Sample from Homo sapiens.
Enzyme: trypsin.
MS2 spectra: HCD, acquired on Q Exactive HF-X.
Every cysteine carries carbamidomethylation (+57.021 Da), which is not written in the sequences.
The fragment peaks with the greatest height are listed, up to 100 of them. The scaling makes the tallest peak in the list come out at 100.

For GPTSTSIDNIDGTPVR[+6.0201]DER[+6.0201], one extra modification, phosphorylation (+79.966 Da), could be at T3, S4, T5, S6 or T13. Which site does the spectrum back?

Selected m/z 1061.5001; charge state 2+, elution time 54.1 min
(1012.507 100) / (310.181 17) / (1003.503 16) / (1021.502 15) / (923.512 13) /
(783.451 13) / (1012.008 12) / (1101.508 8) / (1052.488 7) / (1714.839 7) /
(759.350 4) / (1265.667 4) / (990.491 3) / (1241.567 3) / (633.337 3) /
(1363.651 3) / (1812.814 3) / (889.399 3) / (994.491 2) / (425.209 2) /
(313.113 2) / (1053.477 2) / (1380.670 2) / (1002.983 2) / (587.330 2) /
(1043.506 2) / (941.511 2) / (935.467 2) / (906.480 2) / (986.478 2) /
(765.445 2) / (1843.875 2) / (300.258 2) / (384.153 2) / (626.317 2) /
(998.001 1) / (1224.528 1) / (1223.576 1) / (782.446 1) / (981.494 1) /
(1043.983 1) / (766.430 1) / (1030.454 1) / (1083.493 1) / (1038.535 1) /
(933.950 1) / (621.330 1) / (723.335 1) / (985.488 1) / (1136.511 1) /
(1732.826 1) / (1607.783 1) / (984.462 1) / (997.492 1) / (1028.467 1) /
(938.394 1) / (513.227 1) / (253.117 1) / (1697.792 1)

A modification at T13 accounts for b8 at 759.350, y8 at 1021.502 and b11 at 1101.508, whereas one at S6 does not. A modification at T13 accounts for b8 at 759.350, y8 at 1021.502 and b11 at 1101.508, whereas one at T5 does not. Fits T13, not S4: b8 at 759.350, y8 at 1021.502 and b11 at 1101.508. GPTSTSIDNIDGT[+79.9663]PVR[+6.0201]DER[+6.0201], modified at T13.

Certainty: very strong
What each peak is:
- 310.181: y2
- 425.209: y3
- 513.227: b6-H2O
- 587.330: y4
- 626.317: b7-H2O
- 633.337: y11-H3PO4^2+
- 759.350: b8
- 765.445: y6-H2O
- 766.430: y6-NH3
- 783.451: y6
- 923.512: y8-H3PO4
- 933.950: y16^2+
- 935.467: y17-H3PO4^2+
- 984.462: y17^2+
- 986.478: b10
- 1012.507: parent-H3PO4^2+
- 1021.502: y8
- 1038.535: y9-H3PO4
- 1052.488: parent-H2O^2+
- 1083.493: b11-H2O
- 1101.508: b11
- 1136.511: y9
- 1241.567: b13-H3PO4
- 1265.667: y11-H3PO4
- 1363.651: y11
- 1697.792: b16
- 1714.839: b17-H3PO4
- 1812.814: b17
- 1843.875: b18-H3PO4